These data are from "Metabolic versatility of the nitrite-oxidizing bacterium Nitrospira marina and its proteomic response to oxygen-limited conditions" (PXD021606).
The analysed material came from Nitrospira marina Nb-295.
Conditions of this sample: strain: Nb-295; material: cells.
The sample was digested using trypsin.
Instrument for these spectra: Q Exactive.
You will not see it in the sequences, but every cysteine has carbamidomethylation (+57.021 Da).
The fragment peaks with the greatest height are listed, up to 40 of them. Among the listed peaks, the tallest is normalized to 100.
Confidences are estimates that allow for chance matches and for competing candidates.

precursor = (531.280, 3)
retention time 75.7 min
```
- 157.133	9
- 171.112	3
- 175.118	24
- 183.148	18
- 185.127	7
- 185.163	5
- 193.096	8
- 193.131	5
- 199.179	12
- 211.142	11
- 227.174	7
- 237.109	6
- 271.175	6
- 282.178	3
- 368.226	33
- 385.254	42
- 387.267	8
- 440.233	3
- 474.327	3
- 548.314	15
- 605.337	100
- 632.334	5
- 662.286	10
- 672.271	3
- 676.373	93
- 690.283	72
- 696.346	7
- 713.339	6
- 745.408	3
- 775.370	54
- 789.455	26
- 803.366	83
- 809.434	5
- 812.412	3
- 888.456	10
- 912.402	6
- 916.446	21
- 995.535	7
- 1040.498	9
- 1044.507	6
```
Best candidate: ERMETGVIAGYPLR [0.90]
Modified residues: none
Elemental formula: C69H114N20O21S
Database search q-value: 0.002
Precursor neutral mass: 1590.818 Da
Fragment matches: internal IA-CO 157.133, y1 175.118, internal PL-CO 183.148, internal IA 185.127, y3(2+) 193.131, internal PL 211.142, y2-NH3 271.175, y3-NH3 368.226, y3 385.254, y4 548.314, y5 605.337, y6 676.373, a7 775.370, y7 789.455, b7 803.366, a8 888.456, b8 916.446, b10 1044.507